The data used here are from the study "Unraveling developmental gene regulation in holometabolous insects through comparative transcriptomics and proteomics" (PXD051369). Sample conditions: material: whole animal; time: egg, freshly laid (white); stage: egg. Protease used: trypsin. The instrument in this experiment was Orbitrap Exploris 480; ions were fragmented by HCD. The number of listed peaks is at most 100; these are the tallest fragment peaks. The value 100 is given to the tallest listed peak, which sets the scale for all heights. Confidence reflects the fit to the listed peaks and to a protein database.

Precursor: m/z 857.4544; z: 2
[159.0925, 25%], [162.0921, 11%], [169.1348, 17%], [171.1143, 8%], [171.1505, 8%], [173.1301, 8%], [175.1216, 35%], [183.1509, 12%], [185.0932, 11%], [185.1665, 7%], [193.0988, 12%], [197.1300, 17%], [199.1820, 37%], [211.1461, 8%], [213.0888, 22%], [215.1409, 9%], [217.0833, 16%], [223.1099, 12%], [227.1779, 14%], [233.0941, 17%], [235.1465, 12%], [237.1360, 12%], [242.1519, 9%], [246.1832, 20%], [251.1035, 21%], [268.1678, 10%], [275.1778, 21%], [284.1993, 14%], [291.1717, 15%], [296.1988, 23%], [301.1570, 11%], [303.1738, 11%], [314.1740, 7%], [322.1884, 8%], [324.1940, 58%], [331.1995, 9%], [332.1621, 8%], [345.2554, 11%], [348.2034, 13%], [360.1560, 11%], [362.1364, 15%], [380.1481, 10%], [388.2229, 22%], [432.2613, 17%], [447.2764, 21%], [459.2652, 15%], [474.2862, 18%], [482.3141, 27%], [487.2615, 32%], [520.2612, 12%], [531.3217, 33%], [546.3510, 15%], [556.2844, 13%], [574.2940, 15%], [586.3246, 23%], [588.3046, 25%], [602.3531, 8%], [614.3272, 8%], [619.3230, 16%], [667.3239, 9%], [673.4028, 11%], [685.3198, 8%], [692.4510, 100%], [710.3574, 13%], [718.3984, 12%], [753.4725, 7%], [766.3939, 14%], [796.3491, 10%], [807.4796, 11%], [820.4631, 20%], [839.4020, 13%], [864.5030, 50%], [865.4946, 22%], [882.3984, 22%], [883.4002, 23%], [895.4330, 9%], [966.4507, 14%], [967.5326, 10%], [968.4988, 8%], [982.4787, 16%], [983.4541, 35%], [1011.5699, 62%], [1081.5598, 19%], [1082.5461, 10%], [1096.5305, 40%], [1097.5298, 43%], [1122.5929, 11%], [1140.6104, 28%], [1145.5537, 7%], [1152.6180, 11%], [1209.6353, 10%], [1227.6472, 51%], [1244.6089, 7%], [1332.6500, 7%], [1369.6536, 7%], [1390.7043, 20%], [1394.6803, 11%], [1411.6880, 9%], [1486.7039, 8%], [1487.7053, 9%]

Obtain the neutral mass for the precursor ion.
A neutral mass of 1712.894 Da follows from (m/z − 1.00728) × 2.

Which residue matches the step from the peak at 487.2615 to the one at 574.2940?
The match is serine (S): gap 87.0325, residue mass 87.0320.

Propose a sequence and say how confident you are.
[Gln->pyro-Glu]-QLVYSEFGDPLHVVK [high]

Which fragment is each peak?
| m/z | ion |
|---|---|
| 197.13 | a2 |
| 246.18 | y2 |
| 296.20 | a3 |
| 324.19 | b3 |
| 345.26 | y3 |
| 348.20 | internal-PLH |
| 362.14 | internal-YSE-H2O |
| 380.15 | internal-YSE |
| 447.28 | internal-PLHV |
| 459.27 | a4 |
| 482.31 | y4 |
| 487.26 | b4 |
| 556.28 | b5-H2O |
| 574.29 | b5 |
| 614.33 | y11 2+ |
| 692.45 | y6 |
| 807.48 | y7 |
| 864.50 | y8 |
| 1011.57 | y9 |
| 1122.59 | y10-H2O |
| 1140.61 | y10 |
| 1209.64 | y11-H2O |
| 1227.65 | y11 |
| 1369.65 | b12 |
| 1390.70 | y12 |

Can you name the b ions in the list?
b3, b4, b5 and b12.

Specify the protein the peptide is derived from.
Enoyl-[acyl-carrier-protein] reductase, mitochondrial (A0A8R2GAA2), residues 35 to 49.

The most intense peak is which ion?
You are looking at y6 at m/z 692.4510, which corresponds to the last 6 residues (PLHVVK), charge 1+.